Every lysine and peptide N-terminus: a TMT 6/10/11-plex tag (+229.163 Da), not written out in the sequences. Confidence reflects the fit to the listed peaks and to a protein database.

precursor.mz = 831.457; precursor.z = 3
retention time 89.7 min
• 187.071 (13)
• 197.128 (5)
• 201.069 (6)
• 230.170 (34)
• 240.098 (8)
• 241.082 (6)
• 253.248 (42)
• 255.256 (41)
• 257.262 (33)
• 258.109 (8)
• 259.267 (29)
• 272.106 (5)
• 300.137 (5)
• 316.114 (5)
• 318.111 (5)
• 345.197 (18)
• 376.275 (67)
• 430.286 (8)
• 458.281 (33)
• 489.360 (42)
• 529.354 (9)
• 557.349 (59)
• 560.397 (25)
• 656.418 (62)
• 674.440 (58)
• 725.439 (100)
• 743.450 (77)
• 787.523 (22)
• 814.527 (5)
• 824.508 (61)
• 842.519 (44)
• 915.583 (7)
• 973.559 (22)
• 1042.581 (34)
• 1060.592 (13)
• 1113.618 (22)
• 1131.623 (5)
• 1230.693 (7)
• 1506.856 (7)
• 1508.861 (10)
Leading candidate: DLVVSVMSAMGEEQINALK
Posterior probability: 0.99
Competing matches: none close
PTMs: only the fixed ones; Matched intensity: 82%; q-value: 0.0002; Measured neutral mass: 2491.349 Da; Residues the ladder does not order: G11-E13
Peak labels: int(GE) (187.071); cleaved tag (230.170); int(EQ-H2O) (240.098); int(EQ) (258.109); int(GEE) (316.114); int(MGE) (318.111); b1 (345.197); y1 (376.275); a2 (430.286); b2 (458.281); y2 (489.360); a3 (529.354); b3 (557.349); y3 (560.397); b4 (656.418); y4 (674.440); b5-H2O (725.439); b5 (743.450); y5 (787.523); a6 (814.527); b6-H2O (824.508); b6 (842.519); y6 (915.583); b7 (973.559); b8-H2O (1042.581); b8 (1060.592); b9-H2O (1113.618); b9 (1131.623); y9 (1230.693)

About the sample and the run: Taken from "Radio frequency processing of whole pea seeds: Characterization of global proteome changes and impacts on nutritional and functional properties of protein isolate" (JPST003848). The analysed material came from Lathyrus oleraceus subsp. oleraceus. The sample: material: seed protein isolate. Cleaved with trypsin. The spectra were recorded on Q Exactive.